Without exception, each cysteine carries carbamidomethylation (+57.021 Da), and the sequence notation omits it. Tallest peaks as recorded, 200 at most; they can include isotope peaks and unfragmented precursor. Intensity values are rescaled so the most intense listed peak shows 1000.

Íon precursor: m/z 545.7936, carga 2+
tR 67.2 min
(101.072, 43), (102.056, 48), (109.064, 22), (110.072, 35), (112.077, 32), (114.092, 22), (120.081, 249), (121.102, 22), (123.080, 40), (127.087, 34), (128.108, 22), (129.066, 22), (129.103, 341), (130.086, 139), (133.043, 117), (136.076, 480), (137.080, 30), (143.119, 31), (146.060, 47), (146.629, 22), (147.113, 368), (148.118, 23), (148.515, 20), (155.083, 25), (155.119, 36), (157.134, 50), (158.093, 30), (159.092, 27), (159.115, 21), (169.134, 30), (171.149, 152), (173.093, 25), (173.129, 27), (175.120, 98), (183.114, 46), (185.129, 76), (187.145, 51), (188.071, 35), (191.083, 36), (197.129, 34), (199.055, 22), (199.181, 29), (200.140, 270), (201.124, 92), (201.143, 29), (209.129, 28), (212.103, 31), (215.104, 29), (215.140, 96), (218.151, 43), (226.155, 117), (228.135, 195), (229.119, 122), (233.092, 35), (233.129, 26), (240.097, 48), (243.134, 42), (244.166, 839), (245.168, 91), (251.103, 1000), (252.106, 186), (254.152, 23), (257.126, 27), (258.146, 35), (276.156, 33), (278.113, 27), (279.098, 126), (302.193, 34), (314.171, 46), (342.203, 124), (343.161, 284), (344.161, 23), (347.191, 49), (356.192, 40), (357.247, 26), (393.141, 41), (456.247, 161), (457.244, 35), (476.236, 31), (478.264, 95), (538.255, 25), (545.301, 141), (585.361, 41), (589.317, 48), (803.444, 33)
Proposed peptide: DYNIDLIPK
ID confidence: 98%
Molecular formula: C50H79N11O16
Share of listed intensity explained: 65%
Bond coverage: 6 of 8
Protein's organism: Phaeodactylum tricornutum
Annotation:
y1: 147.113
y2: 244.166
y3: 357.247
y5: 585.361
b2: 279.098
b3: 393.141
y1-H2O: 129.103
y1-NH3: 130.086
y2-H2O: 226.155
a2: 251.103
int(NI-CO): 200.140
int(ID-CO): 201.124
int(NI): 228.135
int(ID): 229.119
int(YN): 278.113
int(IDL): 342.203
int(NID): 343.161
int(NIDL): 456.247
immonium Y: 136.076
immonium Y isotope: 137.080
y1 isotope: 148.118
int(NI-CO) isotope: 201.143
y2 isotope: 245.168
a2 isotope: 252.106
int(NID) isotope: 344.161

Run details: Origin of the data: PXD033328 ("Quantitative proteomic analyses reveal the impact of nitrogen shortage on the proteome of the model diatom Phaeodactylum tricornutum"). Organism(s): Phaeodactylum tricornutum. Peptides were generated by digestion with trypsin. The instrument was Q Exactive HF, and the fragmentation method was HCD.